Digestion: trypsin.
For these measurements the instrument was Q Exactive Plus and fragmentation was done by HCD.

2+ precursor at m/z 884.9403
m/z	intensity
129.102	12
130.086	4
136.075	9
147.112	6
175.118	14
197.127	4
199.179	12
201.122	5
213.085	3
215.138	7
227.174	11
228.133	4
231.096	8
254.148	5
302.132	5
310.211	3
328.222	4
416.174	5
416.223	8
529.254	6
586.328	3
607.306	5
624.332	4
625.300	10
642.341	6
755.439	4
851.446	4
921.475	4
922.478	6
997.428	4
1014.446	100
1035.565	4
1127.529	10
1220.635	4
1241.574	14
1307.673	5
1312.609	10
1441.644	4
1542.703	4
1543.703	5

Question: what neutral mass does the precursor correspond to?
The calculation (m/z − 1.00728) × 2 returns 1767.866 Da.

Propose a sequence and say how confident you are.
LLTEANIPYESSFER
Conf.: 99%

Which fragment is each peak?
175.118 [y1]; 1014.446 [y8]; 1127.529 [y9]; 1241.574 [y10]; 1312.609 [y11]; 1441.644 [y12]; 1542.703 [y13]; 227.174 [b2]; 328.222 [b3]; 642.341 [b6]; 997.428 [y8-NH3]; 310.211 [b3-H2O]; 624.332 [b6-H2O]; 199.179 [a2]; 197.127 [internal LT-H2O]; 213.085 [internal TE-H2O]; 215.138 [internal LT]; 228.133 [internal NI]; 231.096 [internal TE]; 302.132 [internal TEA]; 416.174 [internal TEAN]; 136.075 [imm. Y]; 1543.703 [y13 isotope]

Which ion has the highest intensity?
Ion y8 is the peak at m/z 1014.446: the last 8 residues (PYESSFER), charge 1+.

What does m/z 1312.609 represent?
m/z 1312.609 is labelled y11, which refers to the last 11 residues (ANIPYESSFER), charge 1+.

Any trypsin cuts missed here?
None were missed.